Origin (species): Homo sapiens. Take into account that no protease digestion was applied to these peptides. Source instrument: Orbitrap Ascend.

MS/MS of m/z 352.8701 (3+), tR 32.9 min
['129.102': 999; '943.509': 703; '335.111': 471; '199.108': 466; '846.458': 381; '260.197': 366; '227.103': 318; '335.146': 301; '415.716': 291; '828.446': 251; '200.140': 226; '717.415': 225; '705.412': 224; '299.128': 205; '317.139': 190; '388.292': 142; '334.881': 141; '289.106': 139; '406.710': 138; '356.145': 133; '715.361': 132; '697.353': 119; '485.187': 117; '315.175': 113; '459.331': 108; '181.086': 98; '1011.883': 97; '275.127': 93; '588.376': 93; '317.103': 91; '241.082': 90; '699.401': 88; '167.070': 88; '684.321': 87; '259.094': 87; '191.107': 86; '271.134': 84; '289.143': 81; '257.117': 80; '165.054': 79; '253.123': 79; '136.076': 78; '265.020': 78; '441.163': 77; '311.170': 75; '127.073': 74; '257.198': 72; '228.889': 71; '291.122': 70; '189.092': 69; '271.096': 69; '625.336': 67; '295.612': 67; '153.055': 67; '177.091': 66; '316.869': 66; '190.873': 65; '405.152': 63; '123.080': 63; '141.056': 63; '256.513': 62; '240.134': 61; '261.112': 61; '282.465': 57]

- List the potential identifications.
  IPEEEAKKL
Reliability: confident, 99%

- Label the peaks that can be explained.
  260.197	y2
388.292	y3
459.331	y4
588.376	y5
717.415	y6
846.458	y7
943.509	y8
315.175	y8+++
699.401	y6-H2O
828.446	y7-H2O
356.145	int PEE
485.187	int PEEE
684.321	int PEEEAK